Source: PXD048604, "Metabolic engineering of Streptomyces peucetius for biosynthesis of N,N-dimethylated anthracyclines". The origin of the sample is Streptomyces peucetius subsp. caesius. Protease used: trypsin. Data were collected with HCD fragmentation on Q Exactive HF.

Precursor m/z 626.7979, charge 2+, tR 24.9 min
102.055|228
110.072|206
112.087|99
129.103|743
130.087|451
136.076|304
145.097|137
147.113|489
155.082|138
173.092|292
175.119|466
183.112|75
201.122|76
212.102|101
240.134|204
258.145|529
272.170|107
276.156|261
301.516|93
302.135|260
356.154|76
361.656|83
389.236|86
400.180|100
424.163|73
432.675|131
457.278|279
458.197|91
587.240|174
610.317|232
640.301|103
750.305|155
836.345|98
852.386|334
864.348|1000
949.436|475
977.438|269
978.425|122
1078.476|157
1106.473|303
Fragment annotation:
mz,ion
102.055,Imm-E
112.087,Imm-R-17
129.103,y1-18
130.087,y1-17
136.076,Imm-Y
147.113,y1
258.145,y2-18
276.156,y2
389.236,y3
424.163,b7-17^2
432.675,b7^2
458.197,b4
587.240,b5
750.305,b6
864.348,b7
949.436,a8
977.438,b8
1078.476,a9
1106.473,b9
Proposed peptide: GERDEYNIEK (confidence 0.99)
Elemental formula: C52H81N15O21
Precursor error: +6.5 ppm
Share of listed intensity explained: 63%
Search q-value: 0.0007
From protein: Iron-siderophore ABC transporter substrate-binding protein (OGH68_30810, A0ABY6IEI3)
Protein positions: 123-132
Protein's organism: Streptomyces peucetius
Neutral mass: 1251.581 Da
Cleavage: one end was not made by the enzyme
Residues the ladder does not order: G1-D4